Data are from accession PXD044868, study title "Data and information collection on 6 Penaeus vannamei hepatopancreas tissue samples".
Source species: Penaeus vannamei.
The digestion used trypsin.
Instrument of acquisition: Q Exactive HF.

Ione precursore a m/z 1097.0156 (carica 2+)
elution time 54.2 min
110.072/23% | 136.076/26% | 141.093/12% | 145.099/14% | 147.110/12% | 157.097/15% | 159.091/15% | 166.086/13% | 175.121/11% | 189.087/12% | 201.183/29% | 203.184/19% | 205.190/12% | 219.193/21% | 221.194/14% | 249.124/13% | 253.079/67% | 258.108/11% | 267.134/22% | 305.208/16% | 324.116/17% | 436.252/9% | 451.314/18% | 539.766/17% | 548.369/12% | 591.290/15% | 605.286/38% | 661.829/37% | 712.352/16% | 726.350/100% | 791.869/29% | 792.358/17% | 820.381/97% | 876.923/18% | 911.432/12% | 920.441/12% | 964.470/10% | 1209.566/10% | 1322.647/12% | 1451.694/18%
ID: [+304.2054]-MNREENMLEMGLSSTF
Est. probability: 0.99
Modifications: an iTRAQ 8-plex tag on the N-terminus
Formula: C84[13C]7H149N24[15N]O31S3
Theoretical neutral mass: 2192.0219 Da
Precursor error: -2.4 ppm
Share of listed intensity explained: 46%
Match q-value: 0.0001
Protein match: Putative proteasome activator complex subunit (C7M84_015753, A0A423SPV7)
Peptide ends: one end was not made by the enzyme
Explained peaks:
- y1 +F, 166.086
- y2 +T, 267.134
- b1 +[+304.2054]-M, 436.252
- b7, 1209.566
- b8 +L, 1322.647
- b8 2+, 661.829
- b9 +E, 1451.694
- b9 2+, 726.350
- b10 2+ +M, 791.869
- b11 2+ +G, 820.381
- b12 2+ +L, 876.923
- b13 2+ +S, 920.441
- y2-H2O, 249.124
- b13-H2O 2+, 911.432
- int(ST), 189.087